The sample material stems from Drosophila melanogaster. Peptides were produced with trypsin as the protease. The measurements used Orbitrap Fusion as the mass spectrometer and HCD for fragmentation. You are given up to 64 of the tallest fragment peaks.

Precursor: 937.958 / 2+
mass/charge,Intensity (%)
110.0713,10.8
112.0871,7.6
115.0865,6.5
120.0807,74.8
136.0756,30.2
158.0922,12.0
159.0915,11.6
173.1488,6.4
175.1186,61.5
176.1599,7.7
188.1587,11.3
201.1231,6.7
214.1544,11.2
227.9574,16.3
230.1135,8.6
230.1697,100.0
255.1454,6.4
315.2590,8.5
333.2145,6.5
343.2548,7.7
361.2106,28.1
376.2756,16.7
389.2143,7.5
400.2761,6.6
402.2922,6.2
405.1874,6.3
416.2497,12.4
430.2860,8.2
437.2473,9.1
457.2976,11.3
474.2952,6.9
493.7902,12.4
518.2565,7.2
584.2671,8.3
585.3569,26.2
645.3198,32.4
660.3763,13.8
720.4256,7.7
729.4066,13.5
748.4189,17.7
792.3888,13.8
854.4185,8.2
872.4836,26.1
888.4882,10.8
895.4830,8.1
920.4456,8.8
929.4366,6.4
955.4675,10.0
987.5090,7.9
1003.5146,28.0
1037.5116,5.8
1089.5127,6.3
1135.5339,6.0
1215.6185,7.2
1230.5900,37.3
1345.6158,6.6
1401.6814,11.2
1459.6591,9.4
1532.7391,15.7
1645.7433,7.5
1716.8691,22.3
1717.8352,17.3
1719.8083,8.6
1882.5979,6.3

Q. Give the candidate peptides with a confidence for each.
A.
1) [TMT6plex]-WNDFQTNMVTSFR	99%

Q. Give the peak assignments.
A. 112.0871 is immonium R-NH3, 120.0807 is immonium F, 158.0922 is y(1)-NH3, 159.0915 is immonium W, 175.1186 is y(1), 230.1697 is whole tag, 416.2497 is b(1), 645.3198 is b(3), 792.3888 is b(4), 854.4185 is y(7), 920.4456 is b(5), 929.4366 is p-NH3 2+, 955.4675 is y(8), 1135.5339 is b(7), 1230.5900 is y(10), 1345.6158 is y(11), 1459.6591 is y(12)